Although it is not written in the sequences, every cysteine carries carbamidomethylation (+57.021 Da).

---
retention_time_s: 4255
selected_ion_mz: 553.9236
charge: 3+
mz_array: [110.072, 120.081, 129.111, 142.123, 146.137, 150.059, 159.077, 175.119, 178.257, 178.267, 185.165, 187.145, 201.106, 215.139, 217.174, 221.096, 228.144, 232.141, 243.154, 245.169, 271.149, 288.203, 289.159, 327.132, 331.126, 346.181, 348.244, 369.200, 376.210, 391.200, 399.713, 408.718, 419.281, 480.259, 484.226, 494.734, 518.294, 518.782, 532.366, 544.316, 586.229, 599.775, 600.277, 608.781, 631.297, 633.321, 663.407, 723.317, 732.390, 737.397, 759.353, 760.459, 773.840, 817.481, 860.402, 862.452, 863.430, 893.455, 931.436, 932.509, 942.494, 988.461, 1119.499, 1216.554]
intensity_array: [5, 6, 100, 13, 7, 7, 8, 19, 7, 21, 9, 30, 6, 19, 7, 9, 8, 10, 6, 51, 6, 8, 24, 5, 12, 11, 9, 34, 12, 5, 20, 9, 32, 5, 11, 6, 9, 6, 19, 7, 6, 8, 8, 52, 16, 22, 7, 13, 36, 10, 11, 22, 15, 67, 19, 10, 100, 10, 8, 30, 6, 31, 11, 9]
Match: ITGGDPMGATQFN[Deamidated]HGR (firm)
Modifications: deamidation on N13; Chemical formula: C69H106N22O24S; Share of listed intensity explained: 32%; Protein: Probable sugar-binding periplasmic protein (RHE_CH02461, Q2K7E8); Taxon: Rhizobium etli; Measured neutral mass: 1658.749 Da
Fragment ions: y11^2 = 608.781, y3 = 369.200, y9 = 988.461, a2 = 187.145, y7 = 860.402, y1 = 175.119, b2 = 215.139, y5 = 631.297, y15^2 = 773.840, y14^2 = 723.317, int(TGGD) = 331.126, y10 = 1119.499, y4 = 484.226, y6 = 759.353, y2 = 232.141, y11 = 1216.554, y11-H2O^2 iso1 = 600.277, y8 = 931.436, y11-H2O^2 = 599.775, y9^2 = 494.734, imm(F) = 120.081, int(GGDP) = 327.132, imm(H) = 110.072

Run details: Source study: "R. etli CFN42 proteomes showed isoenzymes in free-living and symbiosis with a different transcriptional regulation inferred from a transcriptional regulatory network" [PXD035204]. Organism: Rhizobium etli CFN 42. Recorded for this sample: strain: CFN42; material: free-living cells; setting: free-living culture; time: 6 h growth; medium: minimal medium with ammonium chloride and succinate. enzyme=trypsin. Data were collected with HCD fragmentation on LTQ.